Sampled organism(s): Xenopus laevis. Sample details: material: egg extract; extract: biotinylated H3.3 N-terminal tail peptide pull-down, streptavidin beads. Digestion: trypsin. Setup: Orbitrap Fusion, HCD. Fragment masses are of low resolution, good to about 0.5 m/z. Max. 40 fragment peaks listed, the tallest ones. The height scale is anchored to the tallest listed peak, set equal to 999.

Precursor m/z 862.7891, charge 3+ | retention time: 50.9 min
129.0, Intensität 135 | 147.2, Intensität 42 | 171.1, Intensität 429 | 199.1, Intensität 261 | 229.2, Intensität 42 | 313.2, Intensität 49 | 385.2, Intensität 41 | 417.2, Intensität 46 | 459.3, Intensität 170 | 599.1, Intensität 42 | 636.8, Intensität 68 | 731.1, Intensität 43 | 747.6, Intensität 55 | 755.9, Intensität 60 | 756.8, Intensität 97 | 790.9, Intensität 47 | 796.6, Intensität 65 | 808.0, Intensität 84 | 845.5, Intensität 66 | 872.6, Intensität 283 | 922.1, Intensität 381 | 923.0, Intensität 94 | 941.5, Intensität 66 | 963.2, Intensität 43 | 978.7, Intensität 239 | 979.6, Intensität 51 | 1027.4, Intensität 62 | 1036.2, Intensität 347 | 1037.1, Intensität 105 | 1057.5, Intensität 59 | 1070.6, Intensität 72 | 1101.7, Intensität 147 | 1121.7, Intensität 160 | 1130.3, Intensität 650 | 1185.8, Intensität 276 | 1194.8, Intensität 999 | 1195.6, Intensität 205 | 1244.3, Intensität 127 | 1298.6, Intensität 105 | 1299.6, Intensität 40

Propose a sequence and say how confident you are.
VVEGMDIVENLDRLGSQSGKPSKK
Conf.: near certain
Runners-up: nothing close

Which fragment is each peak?
1194.8	y(22)++
1130.3	y(21)++
171.1	a(2)+
922.1	y(17)++
1036.2	y(19)++
872.6	y(16)++
1185.8	y(22)-H2O++
199.1	b(2)+
978.7	y(18)++
459.3	y(4)+
1101.7	y(20)++
129.0	y(1)-H2O+
1244.3	y(23)++
808.0	y(15)++
636.8	y(12)++
147.2	y(1)+
385.2	b(4)+

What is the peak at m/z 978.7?
m/z 978.7 represents y(18)++, namely the last 18 residues (IVENLDRLGSQSGKPSKK), charge 2+.

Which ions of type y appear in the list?
y1, y4, y12, y15, y16, y17, y18, y19, y20, y21, y22 and y23.